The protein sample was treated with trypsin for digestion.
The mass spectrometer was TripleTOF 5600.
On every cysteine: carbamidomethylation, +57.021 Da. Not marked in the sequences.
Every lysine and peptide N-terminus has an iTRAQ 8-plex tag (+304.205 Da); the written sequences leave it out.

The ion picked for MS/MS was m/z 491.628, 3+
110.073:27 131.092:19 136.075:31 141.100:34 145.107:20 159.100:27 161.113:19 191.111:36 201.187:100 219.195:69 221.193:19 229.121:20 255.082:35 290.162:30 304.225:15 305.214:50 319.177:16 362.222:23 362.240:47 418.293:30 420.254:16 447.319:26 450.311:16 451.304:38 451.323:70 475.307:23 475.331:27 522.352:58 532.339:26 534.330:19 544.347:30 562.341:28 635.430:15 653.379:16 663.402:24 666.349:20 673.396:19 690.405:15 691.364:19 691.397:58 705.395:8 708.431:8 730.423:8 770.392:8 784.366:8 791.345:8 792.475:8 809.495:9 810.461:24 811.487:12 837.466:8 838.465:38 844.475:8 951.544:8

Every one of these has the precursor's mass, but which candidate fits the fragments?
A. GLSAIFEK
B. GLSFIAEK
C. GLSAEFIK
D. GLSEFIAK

D, peptide GLSEFIAK. Matched b and y fragment ions: 3 for A, 3 for B, 3 for C and 8 for D.

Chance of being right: 0.99
Ion assignments: 451.323 -> y1, 522.352 -> y2, 635.430 -> y3, 362.240 -> b1, 562.341 -> b3, 691.397 -> b4, 838.465 -> b5, 951.544 -> b6, 544.347 -> b3-H2O, 447.319 -> a2, 663.402 -> a4, 305.214 -> cleaved tag